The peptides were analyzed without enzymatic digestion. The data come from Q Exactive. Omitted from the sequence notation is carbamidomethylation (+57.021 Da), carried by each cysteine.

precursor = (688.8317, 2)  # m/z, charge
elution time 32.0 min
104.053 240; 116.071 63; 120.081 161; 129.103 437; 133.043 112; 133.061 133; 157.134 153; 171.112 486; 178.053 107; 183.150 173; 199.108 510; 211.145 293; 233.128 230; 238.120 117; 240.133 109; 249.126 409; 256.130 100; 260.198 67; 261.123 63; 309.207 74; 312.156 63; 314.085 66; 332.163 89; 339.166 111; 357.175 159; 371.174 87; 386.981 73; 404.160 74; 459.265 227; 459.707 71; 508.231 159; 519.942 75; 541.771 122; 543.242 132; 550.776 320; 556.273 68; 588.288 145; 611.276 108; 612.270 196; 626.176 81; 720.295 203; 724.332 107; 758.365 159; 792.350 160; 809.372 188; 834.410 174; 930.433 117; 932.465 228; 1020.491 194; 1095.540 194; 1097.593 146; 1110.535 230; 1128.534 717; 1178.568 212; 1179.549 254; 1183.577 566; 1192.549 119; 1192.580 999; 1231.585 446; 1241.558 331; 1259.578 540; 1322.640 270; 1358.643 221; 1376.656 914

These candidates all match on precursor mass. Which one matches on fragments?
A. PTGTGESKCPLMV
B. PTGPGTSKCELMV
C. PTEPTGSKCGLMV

A
Matching b and y ions: 14 for A, 7 for B and 6 for C.

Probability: 0.99
Annotation: 104.053: M immonium | 133.043: C(cam) immonium | 171.112: a2 | 199.108: b2 | 238.120: b3-18 | 249.126: y2 | 256.130: b3 | 339.166: b4-18 | 357.175: b4 | 371.174: b8-17^2 | 459.265: y4 | 459.707: b9^2 | 508.231: b10^2 | 543.242: b6 | 612.270: b7-18 | 758.365: b8 | 834.410: y7 | 1020.491: y9 | 1110.535: b11-18 | 1128.534: b11 | 1178.568: y11 | 1231.585: a12 | 1241.558: b12-18 | 1259.578: b12 | 1376.656: precursor